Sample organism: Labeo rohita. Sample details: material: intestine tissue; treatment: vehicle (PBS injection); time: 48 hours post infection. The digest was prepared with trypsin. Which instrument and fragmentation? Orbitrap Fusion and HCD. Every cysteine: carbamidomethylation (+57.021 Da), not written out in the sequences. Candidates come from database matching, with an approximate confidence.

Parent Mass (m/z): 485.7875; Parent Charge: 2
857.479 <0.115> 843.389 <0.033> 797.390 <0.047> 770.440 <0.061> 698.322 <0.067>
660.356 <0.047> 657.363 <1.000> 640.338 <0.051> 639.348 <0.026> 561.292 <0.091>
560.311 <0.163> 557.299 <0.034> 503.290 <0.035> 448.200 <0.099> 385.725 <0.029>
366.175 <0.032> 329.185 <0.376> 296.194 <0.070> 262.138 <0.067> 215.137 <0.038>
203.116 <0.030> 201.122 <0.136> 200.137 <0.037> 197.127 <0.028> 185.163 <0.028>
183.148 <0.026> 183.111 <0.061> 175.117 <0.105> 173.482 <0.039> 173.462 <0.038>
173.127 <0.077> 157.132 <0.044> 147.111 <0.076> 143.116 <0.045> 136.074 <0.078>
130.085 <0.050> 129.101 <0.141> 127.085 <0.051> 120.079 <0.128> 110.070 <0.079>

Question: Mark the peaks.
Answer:
175.117 → y1+ +R
503.290 → y4+ +SLQ
560.311 → y5+ +G
657.363 → y6+ +P
329.185 → y6++
770.440 → y7+ +I
385.725 → y7++
857.479 → y8+ +S
201.122 → b2+ +IS
639.348 → y6-H2O+
640.338 → y6-NH3+
183.111 → b2-H2O+
296.194 → b3-H2O+
173.127 → a2+

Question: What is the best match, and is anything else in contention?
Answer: ISIPGSLQR, probability 99%

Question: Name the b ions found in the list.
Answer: b2.

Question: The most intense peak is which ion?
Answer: The peak at m/z 657.363 belongs to y6+, i.e. the last 6 residues (PGSLQR), charge 1+.

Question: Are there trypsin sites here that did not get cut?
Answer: Zero.